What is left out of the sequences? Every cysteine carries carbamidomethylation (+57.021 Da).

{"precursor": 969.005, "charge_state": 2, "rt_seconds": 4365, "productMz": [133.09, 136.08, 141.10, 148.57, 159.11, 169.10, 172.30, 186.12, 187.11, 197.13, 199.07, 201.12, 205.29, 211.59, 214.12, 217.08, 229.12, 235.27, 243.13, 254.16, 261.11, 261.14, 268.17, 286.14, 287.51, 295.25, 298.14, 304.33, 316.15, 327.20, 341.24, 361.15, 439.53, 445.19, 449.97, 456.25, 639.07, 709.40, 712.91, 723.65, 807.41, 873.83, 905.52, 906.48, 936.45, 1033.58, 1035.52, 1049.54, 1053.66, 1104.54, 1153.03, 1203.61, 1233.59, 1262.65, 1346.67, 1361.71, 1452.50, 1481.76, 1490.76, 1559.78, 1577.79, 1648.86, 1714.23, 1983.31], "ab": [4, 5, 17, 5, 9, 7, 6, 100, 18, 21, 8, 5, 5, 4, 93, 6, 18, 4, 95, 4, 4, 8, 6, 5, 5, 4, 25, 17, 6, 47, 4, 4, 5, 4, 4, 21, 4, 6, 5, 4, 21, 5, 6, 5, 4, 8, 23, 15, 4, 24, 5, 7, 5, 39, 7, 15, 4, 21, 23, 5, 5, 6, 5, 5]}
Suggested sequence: NVLEPRPVQNDVESVEL (confidence 99%)
Modified residues: none
Formula: C83H137N23O30
Calculated mass: 1935.9902 Da
Intensity explained: 70%
Bonds covered: 11 of 16
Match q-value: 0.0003
Measured neutral mass: 1935.995 Da
Order taken from the database: N1-V2, P5-R6, P7-V8, N10-D11, E16-L17
Peak labels: 159.11 is int SV-CO | 169.10 is int SV-H2O | 186.12 is a_2 | 187.11 is int SV | 197.13 is int PV | 199.07 is int ES-H2O | 201.12 is int VE-CO | 214.12 is b_2 | 217.08 is int ES | 229.12 is int VE | 243.13 is y_2-H2O | 254.16 is int PR | 261.14 is y_2 | 298.14 is int VES-H2O | 316.15 is int VES | 327.20 is b_3 | 445.19 is int ESVE | 456.25 is b_4 | 709.40 is b_6 | 905.52 is b_8 | 1033.58 is b_9 | 1262.65 is b_11 | 1361.71 is b_12 | 1481.76 is y_13 | 1490.76 is b_13 | 1559.78 is b_14-H2O | 1577.79 is b_14

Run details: The peptides come from proteins digested with trypsin. For these measurements the instrument was Q Exactive.